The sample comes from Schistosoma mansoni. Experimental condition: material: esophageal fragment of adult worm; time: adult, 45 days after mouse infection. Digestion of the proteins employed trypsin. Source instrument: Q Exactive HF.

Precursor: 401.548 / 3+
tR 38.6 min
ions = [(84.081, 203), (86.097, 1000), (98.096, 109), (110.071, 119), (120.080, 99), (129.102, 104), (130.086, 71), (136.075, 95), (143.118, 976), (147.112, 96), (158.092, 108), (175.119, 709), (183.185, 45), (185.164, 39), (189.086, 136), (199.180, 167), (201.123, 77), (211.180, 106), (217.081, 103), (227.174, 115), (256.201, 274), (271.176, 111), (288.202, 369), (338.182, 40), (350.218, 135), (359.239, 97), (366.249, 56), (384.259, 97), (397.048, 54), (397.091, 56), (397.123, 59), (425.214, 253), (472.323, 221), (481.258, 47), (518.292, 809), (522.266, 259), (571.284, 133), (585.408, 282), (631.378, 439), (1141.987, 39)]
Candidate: LVHMLSPSYR, 99%
Modifications: none
Formula: C54H87N15O14S
Monoisotopic mass: 1201.6278 Da
Bond coverage: 6 of 9
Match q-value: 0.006
Source protein: Laminin subunit alpha-1 (A0A5K4FDV5)
Taxon: Schistosoma mansoni
Measured neutral mass: 1201.622 Da
Order not shown by the fragments: L1-H3, L5-S6
Peak labels:
m/z 86.097: L/I immonium
m/z 110.071: H immonium
m/z 136.075: Y immonium
m/z 158.092: y_1-NH3
m/z 175.119: y_1
m/z 185.164: a_2
m/z 338.182: y_2
m/z 350.218: b_3
m/z 425.214: y_3
m/z 481.258: b_4
m/z 522.266: y_4